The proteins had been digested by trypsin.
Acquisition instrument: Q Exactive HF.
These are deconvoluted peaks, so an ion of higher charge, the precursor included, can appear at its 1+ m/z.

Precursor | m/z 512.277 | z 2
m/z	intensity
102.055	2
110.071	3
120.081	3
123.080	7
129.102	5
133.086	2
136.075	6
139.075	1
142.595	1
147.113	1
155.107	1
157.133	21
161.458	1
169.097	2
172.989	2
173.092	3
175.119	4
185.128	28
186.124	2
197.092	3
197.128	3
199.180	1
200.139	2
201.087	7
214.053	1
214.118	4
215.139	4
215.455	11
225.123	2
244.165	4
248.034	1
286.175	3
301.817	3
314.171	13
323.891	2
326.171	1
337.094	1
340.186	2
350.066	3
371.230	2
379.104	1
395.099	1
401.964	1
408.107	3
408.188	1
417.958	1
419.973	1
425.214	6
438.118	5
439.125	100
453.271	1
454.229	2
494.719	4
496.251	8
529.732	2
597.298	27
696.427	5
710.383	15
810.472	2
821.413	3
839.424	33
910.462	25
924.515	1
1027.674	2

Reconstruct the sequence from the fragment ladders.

The 2+ precursor at m/z 512.277 corresponds to a neutral mass of 1022.539 Da.

The y series is read from the C-terminus and starts from water plus a proton (19.018):
y1 175.119: +156.101 = R
y3 425.214: +250.095 = maybe C + F, or S + Y; order not shown
y4 496.251: +71.037 = A
y5 597.298: +101.047 = T
y6 710.383: +113.085 = L/I
y7 839.424: +129.041 = E
y8 910.462: +71.038 = A
Delta (MH+ - last y): 113.08 = L/I

b series (read from the N-terminus; start 1.007, a proton):
b2 185.128: +184.121 = maybe A + L/I; order not shown
b3 314.171: +129.043 = E

Partial sequence: LAELTA[250.095]R. Leu and Ile weigh the same, so both are written L.

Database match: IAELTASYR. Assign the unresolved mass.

- SY: calculated 250.095, observed 250.095
Calculated mass 1022.540 Da; observed 1022.539 Da.

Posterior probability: 0.99
Assigned peaks:
102.055: imm. E
136.075: imm. Y
157.133: a2
173.092: internal TA
175.119: y1
185.128: b2
197.128: internal LT-H2O
201.087: internal AE
215.139: internal LT
286.175: a3
314.171: b3
408.188: y3-NH3
425.214: y3
496.251: y4
597.298: y5
710.383: y6
821.413: y7-H2O
839.424: y7
910.462: y8